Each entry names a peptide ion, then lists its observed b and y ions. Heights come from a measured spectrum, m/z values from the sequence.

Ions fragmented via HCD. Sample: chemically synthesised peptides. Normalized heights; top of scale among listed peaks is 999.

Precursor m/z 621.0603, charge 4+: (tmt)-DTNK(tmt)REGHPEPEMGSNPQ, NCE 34
    924.98   50 (b12++)
    811.94   280 (b10++)
    746.70   709 (b16+++)
    708.69   160 (b15+++)
    698.89   180 (b8++)
    679.68   250 (b14+++)
    679.33   20 (y16+++)
    660.67   140 (b13+++)
    630.36   20 (b7++)
    616.99   410 (b12+++)
    601.85   30 (b6++)
    573.98   40 (b11+++)
    541.63   370 (b10+++)
    498.61   20 (b9+++)
    466.26   50 (b8+++)
    345.20   70 (b1)
    244.13   999 (y2)
    147.08   270 (y1)

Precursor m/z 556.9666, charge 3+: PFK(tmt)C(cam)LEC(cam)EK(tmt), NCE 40
    1067.51   120 (y6)
    1004.54   40 (b6)
    907.48   240 (y5)
    875.50   40 (b5)
    794.39   739 (y4)
    786.42   190 (y8++)
    762.42   70 (b4)
    712.89   220 (y7++)
    665.35   999 (y3)
    602.39   330 (b3)
    505.32   699 (y2)
    502.78   40 (b6++)
    438.25   30 (b5++)
    381.71   310 (b4++)
    376.28   799 (y1)
    333.18   80 (y3++)
    301.70   609 (b3++)
    245.13   240 (b2)

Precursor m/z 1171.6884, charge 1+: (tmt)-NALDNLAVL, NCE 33
    1040.59   500 (b8)
    941.53   959 (b7)
    870.49   769 (b6)
    757.40   839 (b5)
    643.36   999 (b4)
    528.33   320 (b3)
    415.25   430 (b2)
    344.21   280 (b1)

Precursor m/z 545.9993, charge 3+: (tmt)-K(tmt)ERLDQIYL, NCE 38
    752.95   67 (b8++)
    671.42   306 (b7++)
    614.87   999 (b6++)
    550.85   906 (b5++)
    536.31   27 (y4)
    436.79   27 (b3++)
    358.74   27 (b2++)
    295.17   240 (y2)
    132.10   147 (y1)

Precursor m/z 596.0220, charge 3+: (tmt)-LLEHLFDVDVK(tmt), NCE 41
    1097.62   10 (b7)
    1064.62   20 (y7)
    951.53   110 (y6)
    835.52   20 (b5)
    804.47   140 (y5)
    722.44   280 (b4)
    689.44   130 (y4)
    656.36   10 (b9++)
    590.37   210 (y3)
    585.38   999 (b3)
    549.31   90 (b7++)
    475.34   340 (y2)
    456.34   170 (b2)
    418.27   60 (b5++)
    376.28   250 (y1)
    361.72   609 (b4++)
    343.25   120 (b1)

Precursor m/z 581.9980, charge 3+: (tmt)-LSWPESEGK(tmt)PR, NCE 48
    1401.73   20 (y10)
    1128.62   240 (y8)
    1031.57   50 (y7)
    929.49   20 (b6)
    902.53   110 (y6)
    842.46   50 (b5)
    815.49   40 (y5)
    686.45   140 (y4)
    629.43   20 (y3)
    616.37   400 (b3)
    564.81   210 (y8++)
    451.77   120 (y6++)
    430.29   999 (b2)
    343.73   150 (y4++)
    343.25   609 (b1)
    272.17   340 (y2)
    175.12   270 (y1)